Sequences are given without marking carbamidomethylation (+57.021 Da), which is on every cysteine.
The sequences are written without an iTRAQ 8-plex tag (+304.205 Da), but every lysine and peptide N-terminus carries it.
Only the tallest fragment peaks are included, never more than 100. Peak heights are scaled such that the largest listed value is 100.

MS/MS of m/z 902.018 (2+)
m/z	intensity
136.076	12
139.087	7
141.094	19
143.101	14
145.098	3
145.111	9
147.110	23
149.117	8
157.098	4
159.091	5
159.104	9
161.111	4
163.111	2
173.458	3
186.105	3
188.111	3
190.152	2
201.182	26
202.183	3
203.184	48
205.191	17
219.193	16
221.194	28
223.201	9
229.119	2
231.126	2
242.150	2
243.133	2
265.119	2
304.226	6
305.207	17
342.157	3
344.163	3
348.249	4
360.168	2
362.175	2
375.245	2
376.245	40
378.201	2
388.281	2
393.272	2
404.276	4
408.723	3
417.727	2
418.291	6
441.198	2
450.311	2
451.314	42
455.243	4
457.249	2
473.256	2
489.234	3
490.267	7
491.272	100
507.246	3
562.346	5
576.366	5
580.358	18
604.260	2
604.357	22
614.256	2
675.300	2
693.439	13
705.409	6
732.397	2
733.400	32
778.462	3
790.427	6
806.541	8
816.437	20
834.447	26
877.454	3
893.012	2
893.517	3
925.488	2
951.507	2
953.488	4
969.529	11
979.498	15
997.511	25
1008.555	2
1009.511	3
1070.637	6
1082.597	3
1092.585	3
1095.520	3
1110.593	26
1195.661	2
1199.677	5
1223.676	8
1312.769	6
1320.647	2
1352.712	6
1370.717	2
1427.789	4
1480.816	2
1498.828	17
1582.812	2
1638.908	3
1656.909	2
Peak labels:
ion	m/z
y1 +K	451.314
y2 +E	580.358
y3 +L	693.439
y6 +TYL	1070.637
y7 +E	1199.677
y8 +I	1312.769
y9 +D	1427.789
b1 +A	376.245
b2 +D	491.272
b3 +I	604.357
b4 +E	733.400
b5 +T	834.447
b6 +Y	997.511
b7 +L	1110.593
b8 +L	1223.676
b9 +E	1352.712
y2-H2O	562.346
b5-H2O	816.437
b6-H2O	979.498
b7-H2O	1092.585
a1	348.249
a3	576.366
a4	705.409
a7	1082.597
precursor-H2O 2+	893.012
internal-DI	229.119
internal-IE	243.133
internal-TY	265.119
internal-TYL	378.201
internal-IETY	507.246
Y immonium	136.076
precursor-H2O 2+ iso1	893.517
Potential peptides:
  ADIETYLLEK (prob. 0.99)
Mods: only the fixed ones; Molecular formula: C68[13C]14H135N17[15N]2O25; Intensity explained: 52%; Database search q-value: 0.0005

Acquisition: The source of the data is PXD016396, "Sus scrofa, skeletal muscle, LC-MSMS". Sample: Sus scrofa domesticus. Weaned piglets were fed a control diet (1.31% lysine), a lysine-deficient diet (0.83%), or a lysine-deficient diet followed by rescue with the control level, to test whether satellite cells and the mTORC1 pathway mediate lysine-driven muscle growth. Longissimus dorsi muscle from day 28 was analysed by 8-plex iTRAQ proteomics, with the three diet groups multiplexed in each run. Digestion: trypsin. Fragmentation by HCD; spectra measured on Orbitrap Fusion.